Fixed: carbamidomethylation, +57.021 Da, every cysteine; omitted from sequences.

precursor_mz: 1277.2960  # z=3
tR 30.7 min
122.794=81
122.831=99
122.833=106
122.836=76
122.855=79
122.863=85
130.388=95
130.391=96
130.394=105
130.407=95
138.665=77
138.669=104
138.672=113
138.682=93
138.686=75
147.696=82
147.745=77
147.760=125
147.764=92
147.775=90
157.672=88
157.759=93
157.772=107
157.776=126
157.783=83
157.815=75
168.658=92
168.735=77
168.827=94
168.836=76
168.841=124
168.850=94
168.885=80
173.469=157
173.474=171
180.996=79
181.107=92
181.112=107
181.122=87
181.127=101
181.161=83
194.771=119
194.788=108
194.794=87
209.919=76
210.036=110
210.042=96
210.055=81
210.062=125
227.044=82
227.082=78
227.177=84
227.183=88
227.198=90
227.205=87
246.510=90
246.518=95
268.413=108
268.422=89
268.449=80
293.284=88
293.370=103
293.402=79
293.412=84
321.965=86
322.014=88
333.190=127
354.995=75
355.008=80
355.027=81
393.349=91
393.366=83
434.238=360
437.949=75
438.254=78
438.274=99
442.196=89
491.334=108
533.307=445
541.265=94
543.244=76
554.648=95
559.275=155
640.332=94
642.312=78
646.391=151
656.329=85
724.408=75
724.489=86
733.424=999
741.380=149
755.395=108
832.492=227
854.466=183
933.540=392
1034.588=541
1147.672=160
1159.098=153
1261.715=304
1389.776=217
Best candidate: VVSGDTVTIYYNDSPSASNENNLQNLTTVSIVTSAR 0.90
Elemental formula: C162H261N45O62 | Theoretical neutral mass: 3828.8654 Da | Precursor mass error: +0.2 ppm | Share of listed intensity explained: 37% | Bond coverage: 12 of 35 | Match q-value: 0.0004 | Measured neutral mass: 3828.866 Da | Order not shown by the fragments: V1-T6, V7-L23, S34-R36
Annotation: y7 = 733.424, y10 = 1034.588, y5 = 533.307, y9 = 933.540, y4 = 434.238, y12 = 1261.715, y8 = 832.492, y13 = 1389.776, b9-18 = 854.466, y11 = 1147.672, b6 = 559.275, y6 = 646.391, b8-18 = 741.380, y3 = 333.190, b6-18 = 541.265, b7-18 = 640.332

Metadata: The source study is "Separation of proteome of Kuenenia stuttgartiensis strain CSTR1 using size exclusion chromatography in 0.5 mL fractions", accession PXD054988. Material from Candidatus Kuenenia stuttgartensis was analysed. Experimental condition: run type: fraction series; strain: CSTR1; material: cell extract; extract: size exclusion fraction F4 (0.5 mL); fraction: F4. The peptides come from proteins digested with trypsin. Data were collected with HCD fragmentation on Orbitrap Fusion.